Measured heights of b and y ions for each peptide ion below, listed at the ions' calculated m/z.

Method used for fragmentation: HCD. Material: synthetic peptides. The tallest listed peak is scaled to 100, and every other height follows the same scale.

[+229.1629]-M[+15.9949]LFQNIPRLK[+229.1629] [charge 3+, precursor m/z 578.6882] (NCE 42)
371.760:63 y4²⁺, 376.276:100 y1, 377.206:23 b1, 428.303:21 y5²⁺, 485.324:12 y6²⁺, 489.360:93 y2, 490.290:33 b2, 549.353:28 y7²⁺
622.887:74 y8²⁺, 637.358:23 b3, 645.461:2 y3, 679.430:86 y9²⁺, 742.514:56 y4, 765.417:14 b4, 855.598:7 y5, 879.460:16 b5
969.641:16 y6, 1097.699:16 y7, 1244.768:12 y8

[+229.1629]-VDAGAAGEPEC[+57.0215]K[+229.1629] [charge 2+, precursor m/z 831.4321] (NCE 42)
329.239:37 b1, 376.276:30 y1, 444.266:100 b2, 515.303:20 b3, 536.306:35 y2, 572.324:32 b4, 643.361:32 b5, 665.349:4 y3
714.398:16 b6, 762.402:65 y4, 771.420:18 b7, 891.444:3 y5, 900.462:21 b8, 948.466:10 y6, 1019.503:6 y7, 1090.540:2 y8
1126.558:2 b10, 1147.562:3 y9, 1218.599:4 y10, 1333.625:2 y11

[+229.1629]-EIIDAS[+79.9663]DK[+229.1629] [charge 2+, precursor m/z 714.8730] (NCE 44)
359.213:100 b1, 376.276:85 y1, 472.297:43 b2, 491.303:7 y2, 585.381:12 b3, 700.408:35 b4, 771.445:4 b5